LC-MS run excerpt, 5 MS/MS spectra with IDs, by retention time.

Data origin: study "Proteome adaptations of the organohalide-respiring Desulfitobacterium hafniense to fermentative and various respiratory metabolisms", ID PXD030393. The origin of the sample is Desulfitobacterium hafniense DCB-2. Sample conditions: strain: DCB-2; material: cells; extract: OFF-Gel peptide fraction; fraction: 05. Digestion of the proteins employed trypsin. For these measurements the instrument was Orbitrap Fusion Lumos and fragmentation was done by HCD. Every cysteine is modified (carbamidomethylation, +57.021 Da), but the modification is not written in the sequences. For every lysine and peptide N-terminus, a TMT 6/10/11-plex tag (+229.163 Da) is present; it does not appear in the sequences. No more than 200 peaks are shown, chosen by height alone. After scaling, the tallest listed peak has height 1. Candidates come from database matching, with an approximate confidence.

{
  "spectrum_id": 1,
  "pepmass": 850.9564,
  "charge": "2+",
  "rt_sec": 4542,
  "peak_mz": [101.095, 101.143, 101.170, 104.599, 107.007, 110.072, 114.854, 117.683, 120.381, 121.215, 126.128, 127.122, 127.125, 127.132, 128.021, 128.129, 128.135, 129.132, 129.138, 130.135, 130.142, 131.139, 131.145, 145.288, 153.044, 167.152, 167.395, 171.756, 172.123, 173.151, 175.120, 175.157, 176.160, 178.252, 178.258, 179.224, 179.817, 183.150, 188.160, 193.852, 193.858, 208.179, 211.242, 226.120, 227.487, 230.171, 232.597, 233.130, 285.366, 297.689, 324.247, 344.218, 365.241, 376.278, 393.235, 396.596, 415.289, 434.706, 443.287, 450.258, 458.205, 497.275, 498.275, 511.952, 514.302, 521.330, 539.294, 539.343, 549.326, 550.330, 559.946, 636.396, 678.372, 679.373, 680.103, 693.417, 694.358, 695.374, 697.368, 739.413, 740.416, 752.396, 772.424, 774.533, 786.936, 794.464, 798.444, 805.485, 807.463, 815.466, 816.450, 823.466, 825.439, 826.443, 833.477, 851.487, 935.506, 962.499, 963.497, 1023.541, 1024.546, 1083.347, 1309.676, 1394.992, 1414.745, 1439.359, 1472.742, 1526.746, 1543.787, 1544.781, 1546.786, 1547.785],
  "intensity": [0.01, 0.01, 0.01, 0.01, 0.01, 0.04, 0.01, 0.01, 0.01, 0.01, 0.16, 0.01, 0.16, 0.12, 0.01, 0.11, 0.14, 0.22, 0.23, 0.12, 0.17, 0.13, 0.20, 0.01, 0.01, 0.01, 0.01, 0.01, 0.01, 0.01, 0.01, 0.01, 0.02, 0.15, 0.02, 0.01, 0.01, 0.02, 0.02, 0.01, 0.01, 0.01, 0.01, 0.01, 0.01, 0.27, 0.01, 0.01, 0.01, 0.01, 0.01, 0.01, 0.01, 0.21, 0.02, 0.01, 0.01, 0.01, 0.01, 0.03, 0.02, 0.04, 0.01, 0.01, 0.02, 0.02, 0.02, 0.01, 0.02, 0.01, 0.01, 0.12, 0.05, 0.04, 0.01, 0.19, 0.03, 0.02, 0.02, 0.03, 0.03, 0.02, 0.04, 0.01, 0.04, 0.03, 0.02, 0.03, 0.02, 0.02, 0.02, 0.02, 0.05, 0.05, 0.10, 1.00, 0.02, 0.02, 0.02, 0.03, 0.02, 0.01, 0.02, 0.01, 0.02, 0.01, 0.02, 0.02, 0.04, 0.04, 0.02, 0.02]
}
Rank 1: YGVEFHPQPIRE, 0.90
Explained peaks: 514.30: y4, 739.41: y6, 1023.54: y8, 393.24: b1, 450.26: b2, 549.33: b3, 678.37: b4, 825.44: b5, 962.50: b6, 497.28: y4-NH3, 365.24: a1, 521.33: a3, 110.07: Imm-H, 230.17: cleaved tag, 126.13: reporter, 127.12: reporter, 127.13: reporter, 127.13: reporter, 128.13: reporter, 128.14: reporter, 129.13: reporter, 129.14: reporter, 130.14: reporter, 130.14: reporter, 131.14: reporter, 131.15: reporter, 498.28: y4-NH3 isotope, 550.33: b3 isotope, 679.37: b4 isotope, 826.44: b5 isotope, 963.50: b6 isotope, 1024.55: y8 isotope

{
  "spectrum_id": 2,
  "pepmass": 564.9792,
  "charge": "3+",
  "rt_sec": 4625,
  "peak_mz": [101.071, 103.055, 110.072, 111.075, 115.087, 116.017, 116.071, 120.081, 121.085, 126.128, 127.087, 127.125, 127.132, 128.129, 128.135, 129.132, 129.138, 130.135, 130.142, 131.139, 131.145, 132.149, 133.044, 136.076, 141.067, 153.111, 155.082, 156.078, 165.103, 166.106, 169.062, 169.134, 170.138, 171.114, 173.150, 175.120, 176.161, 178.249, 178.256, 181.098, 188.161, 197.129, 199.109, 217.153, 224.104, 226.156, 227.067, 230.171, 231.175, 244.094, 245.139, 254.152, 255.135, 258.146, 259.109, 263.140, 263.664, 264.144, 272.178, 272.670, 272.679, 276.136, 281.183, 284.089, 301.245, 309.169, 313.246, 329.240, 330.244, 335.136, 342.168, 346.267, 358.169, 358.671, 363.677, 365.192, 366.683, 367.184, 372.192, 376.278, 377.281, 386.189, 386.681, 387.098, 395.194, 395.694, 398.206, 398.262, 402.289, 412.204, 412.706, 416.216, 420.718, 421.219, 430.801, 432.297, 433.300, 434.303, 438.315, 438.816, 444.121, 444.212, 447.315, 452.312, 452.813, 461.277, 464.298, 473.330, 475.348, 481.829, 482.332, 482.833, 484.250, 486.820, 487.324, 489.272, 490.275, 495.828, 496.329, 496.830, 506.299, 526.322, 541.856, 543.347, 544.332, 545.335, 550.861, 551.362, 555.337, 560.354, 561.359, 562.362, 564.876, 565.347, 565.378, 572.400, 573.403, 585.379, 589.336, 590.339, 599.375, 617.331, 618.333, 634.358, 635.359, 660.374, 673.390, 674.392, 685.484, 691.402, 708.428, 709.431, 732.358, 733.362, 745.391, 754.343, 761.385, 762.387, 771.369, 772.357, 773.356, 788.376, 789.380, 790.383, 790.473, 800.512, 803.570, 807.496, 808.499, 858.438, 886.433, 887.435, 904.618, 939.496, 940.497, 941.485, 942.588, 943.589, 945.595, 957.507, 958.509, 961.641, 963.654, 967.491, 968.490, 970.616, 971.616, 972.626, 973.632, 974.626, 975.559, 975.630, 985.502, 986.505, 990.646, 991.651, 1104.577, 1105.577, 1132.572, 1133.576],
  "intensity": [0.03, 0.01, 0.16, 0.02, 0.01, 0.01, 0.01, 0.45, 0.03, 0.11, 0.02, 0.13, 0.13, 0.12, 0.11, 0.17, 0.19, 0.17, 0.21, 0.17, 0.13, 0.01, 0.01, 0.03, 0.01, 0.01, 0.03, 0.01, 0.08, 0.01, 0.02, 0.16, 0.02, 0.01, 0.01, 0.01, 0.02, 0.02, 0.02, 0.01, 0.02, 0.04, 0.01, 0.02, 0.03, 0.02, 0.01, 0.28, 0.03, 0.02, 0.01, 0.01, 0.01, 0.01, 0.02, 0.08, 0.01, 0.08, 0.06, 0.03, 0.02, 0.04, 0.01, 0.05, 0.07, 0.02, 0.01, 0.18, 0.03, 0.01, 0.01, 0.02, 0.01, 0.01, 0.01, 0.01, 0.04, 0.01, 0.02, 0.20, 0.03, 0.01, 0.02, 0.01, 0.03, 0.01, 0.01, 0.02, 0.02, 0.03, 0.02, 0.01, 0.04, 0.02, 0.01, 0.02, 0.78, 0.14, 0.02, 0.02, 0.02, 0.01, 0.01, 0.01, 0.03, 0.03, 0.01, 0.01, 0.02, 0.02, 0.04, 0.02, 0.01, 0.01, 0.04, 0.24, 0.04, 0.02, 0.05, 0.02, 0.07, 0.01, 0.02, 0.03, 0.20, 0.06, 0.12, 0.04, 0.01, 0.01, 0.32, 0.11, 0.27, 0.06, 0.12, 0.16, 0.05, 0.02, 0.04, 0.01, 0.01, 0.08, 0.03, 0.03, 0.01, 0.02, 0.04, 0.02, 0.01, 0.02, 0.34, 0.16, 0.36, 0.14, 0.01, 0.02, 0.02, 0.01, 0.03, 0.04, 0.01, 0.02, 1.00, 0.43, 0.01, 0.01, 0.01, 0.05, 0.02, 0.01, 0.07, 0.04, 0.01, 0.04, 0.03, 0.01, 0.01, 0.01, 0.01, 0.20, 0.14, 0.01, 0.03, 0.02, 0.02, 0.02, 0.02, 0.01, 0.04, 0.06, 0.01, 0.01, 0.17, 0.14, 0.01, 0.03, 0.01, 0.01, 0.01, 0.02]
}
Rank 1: VCQDGPVFQGK, 0.99
Explained peaks: 376.28: y1, 433.30: y2, 217.15: y2++, 561.36: y3, 281.18: y3++, 708.43: y4, 807.50: y5, 329.24: b1, 489.27: b2, 617.33: b3, 732.36: b4, 789.38: b5, 886.43: b6, 985.50: b7, 1132.57: b8, 543.35: y3-H2O, 544.33: y3-NH3, 272.67: y3-NH3++, 691.40: y4-NH3, 790.47: y5-NH3, 771.37: b5-H2O, 772.36: b5-NH3, 967.49: b7-H2O, 301.25: a1, 461.28: a2, 589.34: a3, 761.39: a5, 858.44: a6, 957.51: a7, 1104.58: a8, 127.09: int(GP-CO), 155.08: int(GP), 169.13: int(PV-CO), 197.13: int(PV), 244.09: int(QD), 254.15: int(GPV), 276.14: int(FQ), 101.07: Imm-Q, 120.08: Imm-F, 133.04: Imm-C(cam), 230.17: cleaved tag, 126.13: reporter, 127.13: reporter, 127.13: reporter, 128.13: reporter, 128.14: reporter, 129.13: reporter, 129.14: reporter, 130.14: reporter, 130.14: reporter, 131.14: reporter, 131.15: reporter, 121.09: Imm-F isotope, 132.15: reporter isotope, 170.14: int(PV-CO) isotope, 231.18: cleaved tag isotope, 330.24: b1 isotope, 377.28: y1 isotope, 434.30: y2 isotope, 490.28: b2 isotope, 545.34: y3-NH3 isotope, 562.36: y3 isotope, 590.34: a3 isotope, 618.33: b3 isotope, 709.43: y4 isotope, 733.36: b4 isotope, 762.39: a5 isotope, 773.36: b5-NH3 isotope, 790.38: b5 isotope, 808.50: y5 isotope, 887.44: b6 isotope, 958.51: a7 isotope, 968.49: b7-H2O isotope, 986.51: b7 isotope, 1105.58: a8 isotope

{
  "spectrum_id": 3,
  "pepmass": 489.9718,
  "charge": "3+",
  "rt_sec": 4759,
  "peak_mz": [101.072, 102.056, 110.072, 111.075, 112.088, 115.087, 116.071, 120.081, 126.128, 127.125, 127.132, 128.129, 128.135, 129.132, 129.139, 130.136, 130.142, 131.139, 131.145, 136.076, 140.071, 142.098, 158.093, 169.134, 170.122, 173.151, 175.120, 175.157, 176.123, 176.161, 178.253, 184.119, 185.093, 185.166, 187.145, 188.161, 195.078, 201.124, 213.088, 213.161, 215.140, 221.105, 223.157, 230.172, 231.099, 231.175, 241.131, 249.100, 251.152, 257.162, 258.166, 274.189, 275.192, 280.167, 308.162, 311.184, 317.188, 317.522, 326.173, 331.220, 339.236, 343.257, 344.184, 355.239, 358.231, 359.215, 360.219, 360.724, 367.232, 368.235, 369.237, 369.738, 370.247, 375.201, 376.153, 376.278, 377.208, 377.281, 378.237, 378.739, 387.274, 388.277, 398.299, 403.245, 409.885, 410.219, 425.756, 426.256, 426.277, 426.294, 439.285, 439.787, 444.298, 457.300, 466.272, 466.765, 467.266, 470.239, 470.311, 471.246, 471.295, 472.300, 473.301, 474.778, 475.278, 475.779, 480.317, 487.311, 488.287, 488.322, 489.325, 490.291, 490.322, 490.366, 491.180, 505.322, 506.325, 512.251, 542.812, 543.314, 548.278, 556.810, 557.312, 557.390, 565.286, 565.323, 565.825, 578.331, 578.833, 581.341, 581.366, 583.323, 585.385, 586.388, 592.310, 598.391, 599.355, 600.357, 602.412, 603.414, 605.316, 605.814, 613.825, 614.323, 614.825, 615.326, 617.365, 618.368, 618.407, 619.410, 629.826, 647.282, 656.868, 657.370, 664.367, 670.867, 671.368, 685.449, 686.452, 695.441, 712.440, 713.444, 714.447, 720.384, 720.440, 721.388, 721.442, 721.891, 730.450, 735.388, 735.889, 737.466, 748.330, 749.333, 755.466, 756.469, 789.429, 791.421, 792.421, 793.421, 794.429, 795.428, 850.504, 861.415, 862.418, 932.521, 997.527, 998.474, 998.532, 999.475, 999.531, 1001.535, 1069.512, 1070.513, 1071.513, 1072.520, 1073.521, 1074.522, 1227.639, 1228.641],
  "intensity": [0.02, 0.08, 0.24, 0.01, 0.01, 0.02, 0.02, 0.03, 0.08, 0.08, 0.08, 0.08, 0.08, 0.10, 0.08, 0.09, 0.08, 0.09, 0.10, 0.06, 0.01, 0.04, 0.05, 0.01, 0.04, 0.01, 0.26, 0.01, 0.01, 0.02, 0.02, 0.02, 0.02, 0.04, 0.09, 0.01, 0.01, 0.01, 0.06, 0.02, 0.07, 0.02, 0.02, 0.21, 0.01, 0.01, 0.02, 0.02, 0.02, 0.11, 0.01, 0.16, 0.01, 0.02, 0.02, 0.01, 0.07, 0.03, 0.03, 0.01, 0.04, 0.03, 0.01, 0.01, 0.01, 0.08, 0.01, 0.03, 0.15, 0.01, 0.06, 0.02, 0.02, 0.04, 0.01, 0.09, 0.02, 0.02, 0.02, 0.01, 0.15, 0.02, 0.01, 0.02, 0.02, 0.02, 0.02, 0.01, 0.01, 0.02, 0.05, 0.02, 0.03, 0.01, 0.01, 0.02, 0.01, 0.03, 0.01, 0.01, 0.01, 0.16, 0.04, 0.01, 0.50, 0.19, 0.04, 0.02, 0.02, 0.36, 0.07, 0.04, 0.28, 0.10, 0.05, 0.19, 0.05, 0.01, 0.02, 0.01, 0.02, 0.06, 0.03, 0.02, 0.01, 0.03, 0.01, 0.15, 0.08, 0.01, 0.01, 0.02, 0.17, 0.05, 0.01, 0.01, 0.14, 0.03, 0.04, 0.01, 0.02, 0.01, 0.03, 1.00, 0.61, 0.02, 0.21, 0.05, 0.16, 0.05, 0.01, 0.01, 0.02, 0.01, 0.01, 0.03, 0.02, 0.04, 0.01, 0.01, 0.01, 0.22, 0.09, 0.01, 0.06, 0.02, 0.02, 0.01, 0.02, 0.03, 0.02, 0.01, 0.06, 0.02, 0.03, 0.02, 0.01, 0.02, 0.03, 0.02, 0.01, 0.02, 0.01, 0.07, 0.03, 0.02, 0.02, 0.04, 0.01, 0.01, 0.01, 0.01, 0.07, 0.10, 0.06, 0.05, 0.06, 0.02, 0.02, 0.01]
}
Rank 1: EILQHLEK, 0.99
Explained peaks: 376.28: y1, 505.32: y2, 618.41: y3, 755.47: y4, 378.24: y4++, 359.22: b1, 472.30: b2, 585.39: b3, 713.44: b4, 850.50: b5, 425.76: b5++, 487.31: y2-H2O, 331.22: a1, 557.39: a3, 685.45: a4, 101.07: Imm-Q, 102.06: Imm-E, 110.07: Imm-H, 230.17: cleaved tag, 126.13: reporter, 127.13: reporter, 127.13: reporter, 128.13: reporter, 128.14: reporter, 129.13: reporter, 129.14: reporter, 130.14: reporter, 130.14: reporter, 131.14: reporter, 131.15: reporter, 111.08: Imm-H isotope, 231.18: cleaved tag isotope, 360.22: b1 isotope, 377.28: y1 isotope, 378.74: y4++ isotope, 426.26: b5++ isotope, 473.30: b2 isotope, 506.33: y2 isotope, 586.39: b3 isotope, 619.41: y3 isotope, 686.45: a4 isotope, 714.45: b4 isotope, 756.47: y4 isotope

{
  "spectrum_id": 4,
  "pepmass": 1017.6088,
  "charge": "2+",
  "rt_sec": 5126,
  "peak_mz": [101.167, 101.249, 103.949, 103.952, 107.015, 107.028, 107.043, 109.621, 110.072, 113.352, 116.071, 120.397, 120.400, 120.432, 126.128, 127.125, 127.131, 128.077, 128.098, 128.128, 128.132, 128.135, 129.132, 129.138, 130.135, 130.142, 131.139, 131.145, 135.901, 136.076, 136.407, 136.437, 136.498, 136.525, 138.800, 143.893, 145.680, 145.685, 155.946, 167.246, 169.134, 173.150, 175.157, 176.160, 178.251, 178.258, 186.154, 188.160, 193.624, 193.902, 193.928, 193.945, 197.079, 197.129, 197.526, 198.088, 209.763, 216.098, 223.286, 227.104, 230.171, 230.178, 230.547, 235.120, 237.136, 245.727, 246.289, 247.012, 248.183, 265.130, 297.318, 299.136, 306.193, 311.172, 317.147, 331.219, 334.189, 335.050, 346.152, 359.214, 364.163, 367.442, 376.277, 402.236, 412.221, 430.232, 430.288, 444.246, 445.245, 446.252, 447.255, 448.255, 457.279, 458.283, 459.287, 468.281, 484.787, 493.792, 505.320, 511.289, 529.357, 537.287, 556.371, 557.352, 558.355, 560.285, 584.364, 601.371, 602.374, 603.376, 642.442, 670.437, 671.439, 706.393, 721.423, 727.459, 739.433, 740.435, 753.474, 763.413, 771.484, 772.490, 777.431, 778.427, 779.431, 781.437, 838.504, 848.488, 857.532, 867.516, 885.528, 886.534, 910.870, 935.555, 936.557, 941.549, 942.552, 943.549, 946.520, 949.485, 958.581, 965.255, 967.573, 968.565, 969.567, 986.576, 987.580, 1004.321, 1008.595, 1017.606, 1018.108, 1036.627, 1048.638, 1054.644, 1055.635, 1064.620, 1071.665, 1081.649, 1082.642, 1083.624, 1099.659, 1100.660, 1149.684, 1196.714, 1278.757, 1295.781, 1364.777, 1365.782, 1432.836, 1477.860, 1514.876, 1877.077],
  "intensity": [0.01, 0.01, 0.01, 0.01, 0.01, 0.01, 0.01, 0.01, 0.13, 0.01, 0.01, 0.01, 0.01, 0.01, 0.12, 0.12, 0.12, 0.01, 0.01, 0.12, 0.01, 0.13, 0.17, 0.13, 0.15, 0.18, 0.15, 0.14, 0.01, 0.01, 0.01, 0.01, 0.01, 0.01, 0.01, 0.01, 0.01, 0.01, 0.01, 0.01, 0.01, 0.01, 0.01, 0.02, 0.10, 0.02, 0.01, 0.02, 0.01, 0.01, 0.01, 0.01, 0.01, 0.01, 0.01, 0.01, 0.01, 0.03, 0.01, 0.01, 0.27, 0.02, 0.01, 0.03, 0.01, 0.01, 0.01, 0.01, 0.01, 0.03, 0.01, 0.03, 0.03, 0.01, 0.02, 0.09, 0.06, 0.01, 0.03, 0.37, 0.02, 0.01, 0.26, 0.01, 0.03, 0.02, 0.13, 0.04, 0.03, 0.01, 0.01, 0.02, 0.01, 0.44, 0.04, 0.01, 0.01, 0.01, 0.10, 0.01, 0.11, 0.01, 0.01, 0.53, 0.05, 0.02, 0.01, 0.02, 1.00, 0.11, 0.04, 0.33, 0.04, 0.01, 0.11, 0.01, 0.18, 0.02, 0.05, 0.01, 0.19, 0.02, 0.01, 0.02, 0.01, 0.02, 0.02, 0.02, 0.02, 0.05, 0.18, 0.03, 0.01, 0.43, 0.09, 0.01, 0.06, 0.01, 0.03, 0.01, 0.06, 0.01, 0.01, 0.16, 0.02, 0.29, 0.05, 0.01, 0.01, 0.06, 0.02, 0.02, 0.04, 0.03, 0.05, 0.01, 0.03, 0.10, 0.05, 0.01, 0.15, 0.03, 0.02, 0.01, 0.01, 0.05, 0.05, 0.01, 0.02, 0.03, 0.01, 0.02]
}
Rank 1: EVVITNTIPVHPEK, 0.99
Explained peaks: 376.28: y1, 505.32: y2, 602.37: y3, 739.43: y4, 838.50: y5, 935.56: y6, 1048.64: y7, 1149.68: y8, 1364.78: y10, 1477.86: y11, 359.21: b1, 458.28: b2, 557.35: b3, 670.44: b4, 771.48: b5, 885.53: b6, 986.58: b7, 1099.66: b8, 1196.71: b9, 1295.78: b10, 1432.84: b11, 584.36: y3-H2O, 721.42: y4-H2O, 753.47: b5-H2O, 867.52: b6-H2O, 968.57: b7-H2O, 1081.65: b8-H2O, 1278.76: b10-NH3, 331.22: a1, 430.29: a2, 529.36: a3, 642.44: a4, 857.53: a6, 958.58: a7, 1071.67: a8, 1008.60: precursor-H2O++, 1017.61: precursor++, 169.13: int(PV-CO), 197.13: int(PV), 198.09: int(TN-H2O), 216.10: int(TN), 227.10: int(PE), 235.12: int(HP), 237.14: int(VH), 299.14: int(TNT-H2O), 317.15: int(TNT), 334.19: int(PVH), 346.15: int(HPE-H2O), 364.16: int(HPE), 430.23: int(ITNT), 560.29: int(PVHPE), 110.07: Imm-H, 230.17: cleaved tag, 126.13: reporter, 127.13: reporter, 127.13: reporter, 128.13: reporter, 128.13: reporter, 128.14: reporter, 129.13: reporter, 129.14: reporter, 130.14: reporter, 130.14: reporter, 131.14: reporter, 131.15: reporter, 459.29: b2 isotope, 558.36: b3 isotope, 603.38: y3 isotope, 671.44: b4 isotope, 740.44: y4 isotope, 772.49: b5 isotope, 886.53: b6 isotope, 936.56: y6 isotope, 969.57: b7-H2O isotope, 987.58: b7 isotope, 1018.11: precursor++ isotope, 1100.66: b8 isotope, 1365.78: y10 isotope

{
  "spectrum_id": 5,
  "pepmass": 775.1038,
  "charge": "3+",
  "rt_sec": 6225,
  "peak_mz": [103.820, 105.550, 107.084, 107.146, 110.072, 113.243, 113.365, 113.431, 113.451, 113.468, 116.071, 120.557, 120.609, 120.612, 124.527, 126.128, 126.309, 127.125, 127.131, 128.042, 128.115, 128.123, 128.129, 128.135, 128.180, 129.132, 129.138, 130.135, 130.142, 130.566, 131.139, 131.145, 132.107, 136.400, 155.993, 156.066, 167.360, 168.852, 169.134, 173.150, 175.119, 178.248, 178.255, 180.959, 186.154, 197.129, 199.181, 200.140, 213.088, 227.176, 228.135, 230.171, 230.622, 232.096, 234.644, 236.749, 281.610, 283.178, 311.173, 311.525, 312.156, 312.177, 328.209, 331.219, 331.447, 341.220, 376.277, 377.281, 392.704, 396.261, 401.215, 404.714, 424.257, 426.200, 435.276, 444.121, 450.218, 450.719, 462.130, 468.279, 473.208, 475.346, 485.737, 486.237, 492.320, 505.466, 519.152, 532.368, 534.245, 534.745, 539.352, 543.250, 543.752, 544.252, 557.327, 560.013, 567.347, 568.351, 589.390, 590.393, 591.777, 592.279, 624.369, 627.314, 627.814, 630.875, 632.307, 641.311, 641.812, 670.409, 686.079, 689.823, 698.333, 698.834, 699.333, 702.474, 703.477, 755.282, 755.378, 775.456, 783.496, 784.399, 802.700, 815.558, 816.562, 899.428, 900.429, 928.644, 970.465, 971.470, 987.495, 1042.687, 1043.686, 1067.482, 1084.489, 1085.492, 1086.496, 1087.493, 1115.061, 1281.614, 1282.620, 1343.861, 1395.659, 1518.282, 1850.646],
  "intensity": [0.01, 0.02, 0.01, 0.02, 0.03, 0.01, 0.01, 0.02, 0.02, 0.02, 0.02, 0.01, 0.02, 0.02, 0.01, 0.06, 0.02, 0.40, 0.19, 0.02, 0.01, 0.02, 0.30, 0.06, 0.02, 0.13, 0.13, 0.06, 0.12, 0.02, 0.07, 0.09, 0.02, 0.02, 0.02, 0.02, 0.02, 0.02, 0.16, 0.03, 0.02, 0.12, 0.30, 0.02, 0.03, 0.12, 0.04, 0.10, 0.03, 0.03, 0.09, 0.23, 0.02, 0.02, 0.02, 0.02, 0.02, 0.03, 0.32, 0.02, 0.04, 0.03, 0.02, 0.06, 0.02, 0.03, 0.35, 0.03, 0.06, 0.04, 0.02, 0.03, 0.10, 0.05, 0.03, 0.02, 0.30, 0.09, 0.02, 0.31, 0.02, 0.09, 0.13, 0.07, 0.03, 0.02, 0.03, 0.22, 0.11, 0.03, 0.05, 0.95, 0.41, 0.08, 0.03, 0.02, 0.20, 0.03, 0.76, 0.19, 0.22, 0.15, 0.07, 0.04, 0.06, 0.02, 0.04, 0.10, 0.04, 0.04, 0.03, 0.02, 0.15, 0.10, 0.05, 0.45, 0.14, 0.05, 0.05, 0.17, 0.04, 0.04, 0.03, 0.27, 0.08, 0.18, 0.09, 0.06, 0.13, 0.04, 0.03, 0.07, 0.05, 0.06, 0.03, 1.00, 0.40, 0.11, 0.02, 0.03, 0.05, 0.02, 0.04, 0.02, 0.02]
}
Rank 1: THVGCDADPVNILLGGVK, 0.99
Explained peaks: 376.28: y1, 475.35: y2, 532.37: y3, 589.39: y4, 702.47: y5, 815.56: y6, 928.64: y7, 1042.69: y8, 331.22: b1, 468.28: b2, 234.64: b2++, 567.35: b3, 624.37: b4, 784.40: b5, 392.70: b5++, 899.43: b6, 450.22: b6++, 970.47: b7, 485.74: b7++, 1085.49: b8, 543.25: b8++, 591.78: b9++, 1281.61: b10, 641.31: b10++, 1395.66: b11, 698.33: b11++, 1067.48: b8-H2O, 534.25: b8-H2O++, 632.31: b10-H2O++, 689.82: b11-NH3++, 539.35: a3, 169.13: int(PV-CO), 197.13: int(PV), 199.18: int(IL-CO), 200.14: int(NI-CO), 213.09: int(DP), 227.18: int(IL), 228.14: int(NI), 311.17: int(PVN), 312.16: int(DPV), 341.22: int(NIL), 424.26: int(PVNI), 426.20: int(DPVN), 462.13: int(CDAD), 110.07: Imm-H, 230.17: cleaved tag, 126.13: reporter, 127.13: reporter, 127.13: reporter, 128.12: reporter, 128.13: reporter, 128.14: reporter, 129.13: reporter, 129.14: reporter, 130.14: reporter, 130.14: reporter, 131.14: reporter, 131.15: reporter, 312.18: int(PVN) isotope, 377.28: y1 isotope, 450.72: b6++ isotope, 486.24: b7++ isotope, 534.75: b8-H2O++ isotope, 543.75: b8++ isotope, 544.25: b8++ 2nd isotope, 568.35: b3 isotope, 590.39: y4 isotope, 592.28: b9++ isotope, 641.81: b10++ isotope, 698.83: b11++ isotope, 699.33: b11++ 2nd isotope, 703.48: y5 isotope, 816.56: y6 isotope, 900.43: b6 isotope, 971.47: b7 isotope, 1043.69: y8 isotope, 1086.50: b8 isotope, 1087.49: b8 2nd isotope, 1282.62: b10 isotope